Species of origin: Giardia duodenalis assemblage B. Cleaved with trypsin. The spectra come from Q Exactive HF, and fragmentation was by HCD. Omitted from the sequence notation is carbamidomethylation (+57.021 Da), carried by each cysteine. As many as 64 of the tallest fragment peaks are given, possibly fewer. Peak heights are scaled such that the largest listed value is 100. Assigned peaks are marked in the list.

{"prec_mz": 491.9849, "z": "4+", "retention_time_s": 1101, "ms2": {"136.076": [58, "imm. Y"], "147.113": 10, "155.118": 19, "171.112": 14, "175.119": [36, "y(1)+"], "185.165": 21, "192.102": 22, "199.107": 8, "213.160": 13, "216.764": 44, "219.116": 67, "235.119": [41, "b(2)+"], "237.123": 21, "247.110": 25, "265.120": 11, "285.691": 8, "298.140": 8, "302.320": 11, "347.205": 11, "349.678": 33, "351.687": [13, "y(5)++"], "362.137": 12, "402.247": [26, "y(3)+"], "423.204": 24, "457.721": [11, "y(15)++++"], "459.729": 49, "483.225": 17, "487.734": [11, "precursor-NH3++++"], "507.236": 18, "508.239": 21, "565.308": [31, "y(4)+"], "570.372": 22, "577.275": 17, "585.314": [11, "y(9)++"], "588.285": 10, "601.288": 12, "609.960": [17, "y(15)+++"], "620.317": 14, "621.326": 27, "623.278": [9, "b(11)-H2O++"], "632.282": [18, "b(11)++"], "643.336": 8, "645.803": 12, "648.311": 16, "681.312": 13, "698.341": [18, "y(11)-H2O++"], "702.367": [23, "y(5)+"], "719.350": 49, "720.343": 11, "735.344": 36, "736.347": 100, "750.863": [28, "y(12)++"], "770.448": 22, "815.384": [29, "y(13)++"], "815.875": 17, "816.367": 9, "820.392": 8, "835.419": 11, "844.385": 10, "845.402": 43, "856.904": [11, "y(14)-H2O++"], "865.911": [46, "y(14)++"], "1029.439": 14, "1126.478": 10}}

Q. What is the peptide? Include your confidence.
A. HPTESEDRPVDHYNLR (0.99)
Probable co-eluting peptide: M(+15.99)VDICTAR/2 at m/z 491.23, with b(2)+ 247.110, y(3)+ 347.205, b(3)+ 362.137, y(4)+ 507.236, y(5)+ 620.317, y(6)+ 735.344